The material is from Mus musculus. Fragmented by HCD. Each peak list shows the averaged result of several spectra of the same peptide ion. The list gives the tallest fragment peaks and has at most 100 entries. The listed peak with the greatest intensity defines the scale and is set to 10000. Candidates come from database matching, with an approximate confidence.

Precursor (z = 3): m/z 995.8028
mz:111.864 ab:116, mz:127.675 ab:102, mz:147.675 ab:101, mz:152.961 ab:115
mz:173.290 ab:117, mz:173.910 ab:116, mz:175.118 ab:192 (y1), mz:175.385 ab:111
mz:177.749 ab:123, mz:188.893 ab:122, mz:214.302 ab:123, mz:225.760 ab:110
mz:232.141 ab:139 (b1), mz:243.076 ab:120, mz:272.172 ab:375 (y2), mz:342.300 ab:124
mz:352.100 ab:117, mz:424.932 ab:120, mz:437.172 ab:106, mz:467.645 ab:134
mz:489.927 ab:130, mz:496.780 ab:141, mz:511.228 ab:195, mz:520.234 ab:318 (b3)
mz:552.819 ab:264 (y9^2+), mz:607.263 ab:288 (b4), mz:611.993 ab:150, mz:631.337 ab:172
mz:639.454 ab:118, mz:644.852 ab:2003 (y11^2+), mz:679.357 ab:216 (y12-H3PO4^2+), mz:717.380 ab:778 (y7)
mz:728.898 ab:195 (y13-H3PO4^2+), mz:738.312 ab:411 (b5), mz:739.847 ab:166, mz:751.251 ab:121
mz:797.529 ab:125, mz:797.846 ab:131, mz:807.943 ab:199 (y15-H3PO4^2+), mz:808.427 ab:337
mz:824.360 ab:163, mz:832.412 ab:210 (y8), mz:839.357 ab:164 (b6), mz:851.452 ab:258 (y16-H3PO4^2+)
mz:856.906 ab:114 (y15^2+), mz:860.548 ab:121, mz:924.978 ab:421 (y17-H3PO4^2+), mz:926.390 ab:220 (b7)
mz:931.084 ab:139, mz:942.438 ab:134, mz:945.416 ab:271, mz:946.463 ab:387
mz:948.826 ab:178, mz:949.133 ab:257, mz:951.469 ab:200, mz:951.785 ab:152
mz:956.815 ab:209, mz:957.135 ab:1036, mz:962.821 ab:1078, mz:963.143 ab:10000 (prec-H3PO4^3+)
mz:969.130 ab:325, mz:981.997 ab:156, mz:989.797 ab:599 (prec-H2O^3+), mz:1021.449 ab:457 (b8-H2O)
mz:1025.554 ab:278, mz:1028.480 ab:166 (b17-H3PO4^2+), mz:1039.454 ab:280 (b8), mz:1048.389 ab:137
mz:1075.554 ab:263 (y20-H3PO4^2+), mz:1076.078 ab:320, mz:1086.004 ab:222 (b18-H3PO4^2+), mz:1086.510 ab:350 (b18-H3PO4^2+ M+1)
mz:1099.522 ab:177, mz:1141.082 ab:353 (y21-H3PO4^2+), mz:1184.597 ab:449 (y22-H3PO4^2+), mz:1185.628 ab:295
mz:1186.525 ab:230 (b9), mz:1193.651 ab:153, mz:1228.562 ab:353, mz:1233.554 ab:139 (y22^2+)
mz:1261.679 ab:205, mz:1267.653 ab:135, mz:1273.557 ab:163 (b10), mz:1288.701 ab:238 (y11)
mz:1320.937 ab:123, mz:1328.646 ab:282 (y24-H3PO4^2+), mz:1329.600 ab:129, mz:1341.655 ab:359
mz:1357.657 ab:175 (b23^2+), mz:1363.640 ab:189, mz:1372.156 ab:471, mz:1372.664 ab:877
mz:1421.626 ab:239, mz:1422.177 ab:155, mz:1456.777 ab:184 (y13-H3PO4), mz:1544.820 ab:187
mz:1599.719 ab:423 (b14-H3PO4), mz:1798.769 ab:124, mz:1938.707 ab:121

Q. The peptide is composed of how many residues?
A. A total of 25 residues.

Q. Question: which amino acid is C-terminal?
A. R, arginine.

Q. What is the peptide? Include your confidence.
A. [+144.1021]-SC[+57.0215]QSMTSLFSGTVS[+79.9663]PSK[+144.1021]DGTSSLPR
Confidence: 99%
Runners-up: none found

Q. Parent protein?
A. Tetratricopeptide repeat protein 28 (Ttc28, Q80XJ3), residues 1353 to 1377.